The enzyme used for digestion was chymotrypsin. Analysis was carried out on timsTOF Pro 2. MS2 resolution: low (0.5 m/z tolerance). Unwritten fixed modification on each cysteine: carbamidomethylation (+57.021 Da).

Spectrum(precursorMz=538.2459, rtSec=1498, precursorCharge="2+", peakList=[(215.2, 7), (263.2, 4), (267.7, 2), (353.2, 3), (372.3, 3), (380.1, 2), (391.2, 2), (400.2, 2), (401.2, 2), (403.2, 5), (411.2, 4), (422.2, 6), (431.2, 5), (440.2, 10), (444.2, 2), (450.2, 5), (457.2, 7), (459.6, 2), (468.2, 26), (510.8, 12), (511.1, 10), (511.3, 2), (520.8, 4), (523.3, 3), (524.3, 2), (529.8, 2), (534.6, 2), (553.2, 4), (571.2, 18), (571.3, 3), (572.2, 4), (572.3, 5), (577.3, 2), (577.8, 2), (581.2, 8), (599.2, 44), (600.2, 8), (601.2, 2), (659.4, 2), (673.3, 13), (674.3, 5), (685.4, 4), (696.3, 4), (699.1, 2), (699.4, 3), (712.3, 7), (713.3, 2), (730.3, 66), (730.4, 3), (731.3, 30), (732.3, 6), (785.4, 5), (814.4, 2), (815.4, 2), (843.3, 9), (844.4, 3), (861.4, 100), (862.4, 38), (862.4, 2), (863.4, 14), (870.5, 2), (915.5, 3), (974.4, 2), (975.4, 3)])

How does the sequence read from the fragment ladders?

From precursor m/z 538.2459 and charge 2+, the neutral mass comes to 1074.477 Da.

In the y series, reading runs from the C-terminus and begins at water plus a proton (19.018):
y2 263.2: +244.2 = a gap, perhaps D + E, or F + P, or L/I + M, or M(+15.99) + P
y3 400.2: +137.0 = H
y4 457.2: +57.0 = G
y6 673.3: +216.1 = a gap, perhaps D + T, or E + S
y7 730.3: +57.0 = G
y8 861.4: +131.1 = M
y9 974.4: +113.0 = L/I
From the final y ion to the full peptide (MH+): 101.1 = T

b series | from N-terminus | start H+ (1.007):
b2 215.2: +214.2 = a gap, perhaps D + V, or L/I + T
b4 403.2: +188.0 = a gap, perhaps G + M, or S + T

These steps get as far as TLMG(216.1 Da)GH(244.2 Da), leaving the gaps open. L = Leu or Ile.

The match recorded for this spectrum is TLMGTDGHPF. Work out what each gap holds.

TD accounts for the 216.1 gap (calc. 216.075).
PF accounts for the 244.2 gap (calc. 244.121).
Total: 1074.480 Da calculated, 1074.477 Da from the precursor.

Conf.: very high
Annotation: b2 (215.2) | y2 (263.2) | y3 (400.2) | b4 (403.2) | y8^2 (431.2) | y4-NH3 (440.2) | y4 (457.2) | y6 (673.3) | y6 isotope (674.3) | y7-H2O (712.3) | y7-H2O isotope (713.3) | y7 (730.3) | a8 (785.4) | y8-H2O (843.3) | y8-H2O isotope (844.4) | y8 (861.4) | y8 isotope (862.4) | y9 (974.4)